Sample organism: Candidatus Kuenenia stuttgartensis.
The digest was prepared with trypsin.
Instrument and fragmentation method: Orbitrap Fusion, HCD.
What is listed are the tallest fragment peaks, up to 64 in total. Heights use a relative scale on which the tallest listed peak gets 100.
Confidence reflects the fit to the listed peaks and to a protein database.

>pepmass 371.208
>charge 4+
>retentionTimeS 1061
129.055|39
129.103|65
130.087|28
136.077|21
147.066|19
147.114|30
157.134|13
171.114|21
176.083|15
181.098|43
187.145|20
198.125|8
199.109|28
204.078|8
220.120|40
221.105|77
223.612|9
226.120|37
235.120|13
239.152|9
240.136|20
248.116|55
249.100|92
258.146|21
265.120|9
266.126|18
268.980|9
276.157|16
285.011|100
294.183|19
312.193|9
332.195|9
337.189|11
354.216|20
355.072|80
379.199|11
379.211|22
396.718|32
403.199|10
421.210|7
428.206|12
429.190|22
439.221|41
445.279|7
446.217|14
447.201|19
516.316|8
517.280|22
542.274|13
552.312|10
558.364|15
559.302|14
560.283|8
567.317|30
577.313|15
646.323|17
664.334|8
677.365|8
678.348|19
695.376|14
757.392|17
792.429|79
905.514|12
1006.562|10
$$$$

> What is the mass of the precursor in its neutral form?
The calculation (m/z − 1.00728) × 4 returns 1480.803 Da.

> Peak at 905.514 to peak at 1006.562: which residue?
Here the gap is 101.048, a match for threonine (T) with its residue mass of 101.048.

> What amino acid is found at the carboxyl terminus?
K, lysine.

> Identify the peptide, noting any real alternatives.
IQHPTLPQKYEK
Confidence in the match: 99%

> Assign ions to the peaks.
y1 147.114
y2 276.157
y3 439.221
y4 567.317
y5 695.376
y6 792.429
y6^2 396.718
y7 905.514
y8 1006.562
y9^2 552.312
b3 379.211
b5 577.313
y1-H2O 129.103
y1-NH3 130.087
y2-H2O 258.146
y3-H2O 421.210
y5-H2O 677.365
y5-NH3 678.348
b5-H2O 559.302
b5-NH3 560.283
b6-NH3^2 337.189
int(PTL-H2O) 294.183
int(PTL) 312.193
int(PQK) 354.216
int(PQKY) 517.280
int(PQKYE) 646.323
Y immonium 136.077